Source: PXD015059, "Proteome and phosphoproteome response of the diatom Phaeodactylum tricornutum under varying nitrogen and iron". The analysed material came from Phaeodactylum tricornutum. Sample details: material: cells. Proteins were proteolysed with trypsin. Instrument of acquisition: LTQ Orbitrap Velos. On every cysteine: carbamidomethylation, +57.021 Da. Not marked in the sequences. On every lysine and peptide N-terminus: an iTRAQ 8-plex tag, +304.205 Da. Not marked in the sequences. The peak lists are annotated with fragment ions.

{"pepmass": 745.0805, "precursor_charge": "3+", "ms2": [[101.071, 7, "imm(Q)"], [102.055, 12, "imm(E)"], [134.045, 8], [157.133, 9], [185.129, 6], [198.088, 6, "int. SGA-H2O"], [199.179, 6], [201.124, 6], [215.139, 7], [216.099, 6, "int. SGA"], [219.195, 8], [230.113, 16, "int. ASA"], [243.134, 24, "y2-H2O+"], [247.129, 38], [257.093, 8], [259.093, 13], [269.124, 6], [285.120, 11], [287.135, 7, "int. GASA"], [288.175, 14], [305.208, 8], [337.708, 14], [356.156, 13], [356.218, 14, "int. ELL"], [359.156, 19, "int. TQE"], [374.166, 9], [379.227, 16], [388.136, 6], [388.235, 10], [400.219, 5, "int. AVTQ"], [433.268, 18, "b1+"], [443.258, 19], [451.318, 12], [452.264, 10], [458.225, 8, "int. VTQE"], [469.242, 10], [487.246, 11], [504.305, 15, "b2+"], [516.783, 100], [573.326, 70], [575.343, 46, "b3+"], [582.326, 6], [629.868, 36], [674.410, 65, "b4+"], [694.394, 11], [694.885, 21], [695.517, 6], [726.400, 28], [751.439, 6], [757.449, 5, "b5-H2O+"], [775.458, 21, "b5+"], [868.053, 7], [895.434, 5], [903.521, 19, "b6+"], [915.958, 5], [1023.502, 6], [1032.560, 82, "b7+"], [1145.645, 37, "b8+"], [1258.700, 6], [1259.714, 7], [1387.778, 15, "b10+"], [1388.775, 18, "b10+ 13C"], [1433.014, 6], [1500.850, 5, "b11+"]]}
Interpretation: QAAVTQELLEIVSGASALE, 45% or QAAVTQELLEIISGASALD, 45%
Precursor neutral mass: 2232.220 Da